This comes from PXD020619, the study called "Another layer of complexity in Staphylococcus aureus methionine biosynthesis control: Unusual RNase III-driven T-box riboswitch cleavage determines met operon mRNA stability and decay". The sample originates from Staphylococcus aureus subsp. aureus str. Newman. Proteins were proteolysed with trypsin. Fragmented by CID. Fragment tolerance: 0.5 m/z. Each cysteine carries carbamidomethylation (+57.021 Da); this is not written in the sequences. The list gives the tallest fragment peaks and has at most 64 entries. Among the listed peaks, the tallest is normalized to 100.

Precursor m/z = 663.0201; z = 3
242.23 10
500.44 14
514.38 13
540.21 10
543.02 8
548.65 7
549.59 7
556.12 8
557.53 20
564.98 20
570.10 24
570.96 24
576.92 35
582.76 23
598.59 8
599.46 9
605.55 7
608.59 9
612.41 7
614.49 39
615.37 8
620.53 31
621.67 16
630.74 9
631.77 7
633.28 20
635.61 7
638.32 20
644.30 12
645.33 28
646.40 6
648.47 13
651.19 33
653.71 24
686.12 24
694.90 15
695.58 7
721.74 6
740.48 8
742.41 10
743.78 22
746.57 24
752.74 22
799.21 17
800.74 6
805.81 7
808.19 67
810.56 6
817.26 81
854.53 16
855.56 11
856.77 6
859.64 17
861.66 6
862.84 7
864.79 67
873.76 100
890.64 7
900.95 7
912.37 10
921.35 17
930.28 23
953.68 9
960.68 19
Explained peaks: 633.28 y5, 746.57 y6, 859.64 y7, 960.68 y8, 549.59 y9²⁺, 694.90 y11²⁺, 752.74 y12²⁺, 817.26 y13²⁺, 873.76 y14²⁺, 930.28 y15²⁺, 620.53 y15³⁺, 644.30 y16³⁺, 242.23 b3, 599.46 b6, 890.64 b8, 514.38 b9²⁺, 564.98 b10²⁺, 808.19 y13-H2O²⁺, 864.79 y14-H2O²⁺, 556.12 b10-H2O²⁺, 612.41 b11-H2O²⁺, 921.35 b16²⁺ or y15-H2O²⁺
Best candidate: GAILEDKYHTLIQQTEK, probability 0.99
Modifications: none
Explained intensity: 50%
Backbone bonds with an ion: 11 of 16
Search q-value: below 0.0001
From protein: Uncharacterized protein (NWMN_2348, A0A0H3KAA6)
Protein's organism: Staphylococcus aureus
Observed mass: 1986.038 Da
Order taken from the database: K7-Y8, Q13-K17